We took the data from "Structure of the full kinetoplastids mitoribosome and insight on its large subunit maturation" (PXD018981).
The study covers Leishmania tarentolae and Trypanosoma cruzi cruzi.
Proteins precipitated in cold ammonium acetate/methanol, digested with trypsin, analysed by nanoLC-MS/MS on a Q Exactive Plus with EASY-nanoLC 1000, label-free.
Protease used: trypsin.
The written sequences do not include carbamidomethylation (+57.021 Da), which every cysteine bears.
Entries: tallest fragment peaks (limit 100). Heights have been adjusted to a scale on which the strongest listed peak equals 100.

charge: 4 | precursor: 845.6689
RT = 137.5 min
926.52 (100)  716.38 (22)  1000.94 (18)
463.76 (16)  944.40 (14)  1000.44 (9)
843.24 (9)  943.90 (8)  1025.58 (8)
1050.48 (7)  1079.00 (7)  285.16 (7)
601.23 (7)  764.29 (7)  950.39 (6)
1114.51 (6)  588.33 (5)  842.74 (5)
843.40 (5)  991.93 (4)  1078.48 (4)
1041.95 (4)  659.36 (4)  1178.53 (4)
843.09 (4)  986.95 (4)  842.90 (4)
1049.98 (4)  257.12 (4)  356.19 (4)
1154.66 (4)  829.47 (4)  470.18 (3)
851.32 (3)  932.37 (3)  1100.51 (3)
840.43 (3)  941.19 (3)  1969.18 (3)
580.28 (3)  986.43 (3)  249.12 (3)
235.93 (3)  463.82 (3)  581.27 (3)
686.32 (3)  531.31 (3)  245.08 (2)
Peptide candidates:
* GGSMHMYSVKNNFFGGN[+0.9840]GIVGAQVPIGAGLGWR [moderate]
* GGSMHMYSVKNN[+0.9840]FFGGNGIVGAQVPIGAGLGWR [very low]
* GGSMHMYSVKN[+0.9840]NFFGGNGIVGAQVPIGAGLGWR [very low]
Positional isomers that this scan does not fully resolve.
Identified fragments (best match): {"257.12": "internal GAQ", "356.19": "internal VGAQ", "463.76": "y9²⁺", "470.18": "b5", "531.31": "y4", "588.33": "y5", "601.23": "b6", "659.36": "y6", "716.38": "y7", "764.29": "b7", "829.47": "y8", "851.32": "b8", "926.52": "y9", "932.37": "b9-H2O", "943.90": "b18²⁺", "944.40": "b18²⁺ M+1", "950.39": "b9", "991.93": "b19-NH3²⁺", "1000.44": "b19²⁺", "1000.94": "b19²⁺ M+1", "1025.58": "y10", "1049.98": "b20²⁺", "1050.48": "b20²⁺ M+1", "1078.48": "b10"}